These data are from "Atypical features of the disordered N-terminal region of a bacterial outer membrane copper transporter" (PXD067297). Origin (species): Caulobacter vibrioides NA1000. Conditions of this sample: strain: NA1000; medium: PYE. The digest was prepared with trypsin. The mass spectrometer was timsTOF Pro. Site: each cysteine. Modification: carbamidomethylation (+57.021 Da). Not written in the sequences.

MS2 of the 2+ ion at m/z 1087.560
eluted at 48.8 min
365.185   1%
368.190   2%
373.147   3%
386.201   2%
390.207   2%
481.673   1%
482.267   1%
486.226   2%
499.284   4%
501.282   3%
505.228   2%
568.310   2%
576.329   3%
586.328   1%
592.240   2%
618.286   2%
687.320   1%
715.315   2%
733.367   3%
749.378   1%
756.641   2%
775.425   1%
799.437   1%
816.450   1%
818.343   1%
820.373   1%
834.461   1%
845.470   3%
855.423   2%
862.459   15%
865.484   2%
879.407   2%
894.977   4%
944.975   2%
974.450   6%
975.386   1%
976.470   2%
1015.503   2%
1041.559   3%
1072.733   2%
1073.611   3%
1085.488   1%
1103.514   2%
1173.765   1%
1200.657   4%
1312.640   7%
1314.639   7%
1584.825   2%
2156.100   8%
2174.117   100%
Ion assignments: 390.207 -> y3, 505.228 -> y4, 820.373 -> y7, 974.450 -> y9, 1312.640 -> y12, 386.201 -> b4, 499.284 -> b5, 749.378 -> b7, 862.459 -> b8, 1200.657 -> b11, 1085.488 -> y10-NH3, 368.190 -> b4-H2O, 568.310 -> b6-H2O, 834.461 -> a8
Proposed peptide: QGTVLSYLPIQPGDTVDSQR
Conf.: highly likely
Elemental formula: C94H152N26O33 | Calculated monoisotopic mass: 2173.1015 Da | Share of listed intensity explained: 22% | Bond coverage: 8 of 19 | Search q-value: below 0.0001 | From protein: Outer membrane protein assembly factor BamA (bamA, A0A0H3C9L0) | Position in protein: 57-76 | Species: Caulobacter vibrioides | Cleavage: one end was not made by the enzyme | Order not shown by the fragments: Q1-V4, S6-Y7, P9-Q11, P12-G13, D14-V16, S18-R20